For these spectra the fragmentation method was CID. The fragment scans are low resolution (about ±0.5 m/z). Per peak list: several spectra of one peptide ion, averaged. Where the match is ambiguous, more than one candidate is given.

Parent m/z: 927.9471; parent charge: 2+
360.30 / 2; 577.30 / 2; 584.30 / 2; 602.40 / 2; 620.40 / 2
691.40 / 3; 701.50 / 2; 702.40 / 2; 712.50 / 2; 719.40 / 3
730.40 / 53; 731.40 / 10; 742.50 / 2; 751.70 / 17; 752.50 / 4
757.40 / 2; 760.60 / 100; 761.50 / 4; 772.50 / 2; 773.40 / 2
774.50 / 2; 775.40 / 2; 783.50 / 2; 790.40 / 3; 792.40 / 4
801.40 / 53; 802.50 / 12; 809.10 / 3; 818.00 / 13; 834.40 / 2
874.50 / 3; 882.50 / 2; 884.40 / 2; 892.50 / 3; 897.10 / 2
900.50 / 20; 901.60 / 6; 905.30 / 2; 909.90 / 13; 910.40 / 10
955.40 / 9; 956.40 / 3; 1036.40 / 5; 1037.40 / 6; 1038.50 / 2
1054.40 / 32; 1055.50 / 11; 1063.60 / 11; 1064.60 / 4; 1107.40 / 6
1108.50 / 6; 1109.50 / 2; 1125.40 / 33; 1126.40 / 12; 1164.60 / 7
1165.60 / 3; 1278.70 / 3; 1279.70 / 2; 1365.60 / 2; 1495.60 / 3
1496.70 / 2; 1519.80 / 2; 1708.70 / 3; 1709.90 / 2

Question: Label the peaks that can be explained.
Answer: 360.30 (y3), 691.40 (b7), 730.40 (y7), 731.40 (y7 13C), 760.60 (y15(2+)), 775.40 (b8-17), 792.40 (b8), 801.40 (y8), 802.50 (y8 13C), 818.00 (y16(2+)), 882.50 (y9-18), 900.50 (y9), 901.60 (y9 13C), 955.40 (b9), 956.40 (b9 13C), 1036.40 (b10-18), 1037.40 (b10-17), 1038.50 (b10-17 13C), 1054.40 (b10), 1055.50 (b10 13C), 1063.60 (y10), 1064.60 (y10 13C), 1107.40 (b11-18), 1108.50 (b11-17), 1109.50 (b11-17 13C), 1125.40 (b11), 1126.40 (b11 13C), 1164.60 (y11), 1165.60 (y11 13C), 1278.70 (y12), 1279.70 (y12 13C), 1365.60 (y13), 1495.60 (b15), 1496.70 (b15 13C), 1708.70 (b17)

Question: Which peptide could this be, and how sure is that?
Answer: GYDPGSNTYVAPSSVNVK (firm)

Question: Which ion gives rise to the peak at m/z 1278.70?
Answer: That peak, m/z 1278.70, is y12: the last 12 residues (NTYVAPSSVNVK), charge 1+.

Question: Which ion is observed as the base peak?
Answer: m/z 760.60 is y15(2+): the last 15 residues (PGSNTYVAPSSVNVK), charge 2+.

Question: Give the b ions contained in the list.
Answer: b7, b8, b9, b10, b11, b15 and b17.